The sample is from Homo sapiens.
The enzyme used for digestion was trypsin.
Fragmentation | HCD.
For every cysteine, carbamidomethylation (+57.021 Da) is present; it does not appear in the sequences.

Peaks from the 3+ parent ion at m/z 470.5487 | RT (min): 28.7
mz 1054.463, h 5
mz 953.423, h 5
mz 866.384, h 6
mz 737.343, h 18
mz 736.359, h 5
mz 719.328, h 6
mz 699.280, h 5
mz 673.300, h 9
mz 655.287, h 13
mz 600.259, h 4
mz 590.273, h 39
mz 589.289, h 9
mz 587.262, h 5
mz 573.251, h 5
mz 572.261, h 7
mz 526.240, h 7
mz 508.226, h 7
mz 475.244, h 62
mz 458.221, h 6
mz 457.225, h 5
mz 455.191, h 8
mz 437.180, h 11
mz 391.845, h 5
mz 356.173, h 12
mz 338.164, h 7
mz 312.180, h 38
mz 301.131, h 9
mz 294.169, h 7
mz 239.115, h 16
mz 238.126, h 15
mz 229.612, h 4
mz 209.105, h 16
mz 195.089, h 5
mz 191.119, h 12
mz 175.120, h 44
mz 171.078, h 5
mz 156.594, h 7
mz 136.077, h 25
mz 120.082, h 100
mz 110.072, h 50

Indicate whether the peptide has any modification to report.
Affirmative: deamidation on N8.

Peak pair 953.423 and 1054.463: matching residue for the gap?
The interval measures 101.040 and matches threonine (T), residue mass 101.048.

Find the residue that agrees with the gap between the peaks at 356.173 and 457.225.
That is a gap of 101.052, so it matches threonine (T) (residue mass 101.048).

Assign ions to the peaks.
y1 +R = 175.12; y2 +H = 312.18; y2 2+ = 156.59; y3 +Y = 475.24; y3 2+ = 238.13; y4 +N[+0.9840] = 590.27; y5 +F = 737.34; y6 +E = 866.38; y7 +S = 953.42; y8 +T = 1054.46; b3 +FAH = 356.17; b4 +T = 457.23; b6 +SE = 673.30; y2-H2O = 294.17; y3-NH3 = 458.22; y3-NH3 2+ = 229.61; y4-H2O = 572.26; y4-NH3 = 573.25; y9-H2O 2+ = 587.26; b3-H2O = 338.16; b5-H2O = 526.24; b6-H2O = 655.29; a2 = 191.12; internal AH = 209.11; internal HT = 239.12; internal YH = 301.13; internal HTSE = 455.19; immonium H = 110.07; immonium F = 120.08; immonium Y = 136.08

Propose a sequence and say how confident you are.
FAHTSEFN[+0.9840]YHR
Estimated confidence: confident
Competing matches: nothing close

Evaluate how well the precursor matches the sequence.
Referenced to the computed m/z of 470.5459, the error is +5.8 ppm.